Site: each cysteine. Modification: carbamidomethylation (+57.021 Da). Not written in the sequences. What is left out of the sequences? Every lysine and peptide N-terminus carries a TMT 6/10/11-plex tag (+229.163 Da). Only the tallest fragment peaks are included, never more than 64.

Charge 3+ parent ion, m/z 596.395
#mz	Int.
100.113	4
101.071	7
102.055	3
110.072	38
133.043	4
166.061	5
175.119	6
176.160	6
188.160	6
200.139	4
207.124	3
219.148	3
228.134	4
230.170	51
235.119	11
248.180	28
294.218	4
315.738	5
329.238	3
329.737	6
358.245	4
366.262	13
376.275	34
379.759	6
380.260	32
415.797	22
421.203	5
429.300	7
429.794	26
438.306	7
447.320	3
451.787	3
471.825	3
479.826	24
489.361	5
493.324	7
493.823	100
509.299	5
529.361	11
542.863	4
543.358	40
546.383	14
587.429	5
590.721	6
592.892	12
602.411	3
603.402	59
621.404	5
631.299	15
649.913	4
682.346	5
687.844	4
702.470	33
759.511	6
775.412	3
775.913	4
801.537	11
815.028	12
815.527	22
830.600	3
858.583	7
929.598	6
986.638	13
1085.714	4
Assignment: KATVQVVGGLK
Posterior probability: 99%
Mods: only the fixed ones
Formula: C73[13C]12H150N17[15N]3O20
Cleavages seen: 10 of 10
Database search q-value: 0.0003
Precursor neutral mass: 1786.163 Da
Labelled peaks:
* 493.823 = b_5 2+
* 603.402 = y_4
* 230.170 = intact tag
* 543.358 = b_6 2+
* 376.275 = y_1
* 702.470 = y_5
* 380.260 = b_3 2+
* 429.794 = b_4 2+
* 546.383 = y_3
* 986.638 = b_5
* 592.892 = b_7 2+
* 801.537 = y_6
* 858.583 = b_4
* 101.071 = Q immonium
* 759.511 = b_3
* 329.737 = b_2 2+
* 929.598 = y_7
* 590.721 = precursor-NH3 3+
* 489.361 = y_2
* 587.429 = b_1
* 621.404 = b_8 2+
* 200.139 = int. VQ-CO
* 1085.714 = b_6
* 294.218 = b_1 2+
* 228.134 = int. VQ
* 649.913 = b_9 2+

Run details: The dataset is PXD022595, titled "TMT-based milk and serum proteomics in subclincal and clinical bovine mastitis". The sample under study is from Bos taurus. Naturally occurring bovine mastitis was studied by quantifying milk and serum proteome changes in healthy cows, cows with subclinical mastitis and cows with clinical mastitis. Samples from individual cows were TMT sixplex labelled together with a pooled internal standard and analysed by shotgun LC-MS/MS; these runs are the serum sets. Recorded for this sample: material: serum. The protease here was trypsin. Tandem mass spectra were obtained on Q Exactive.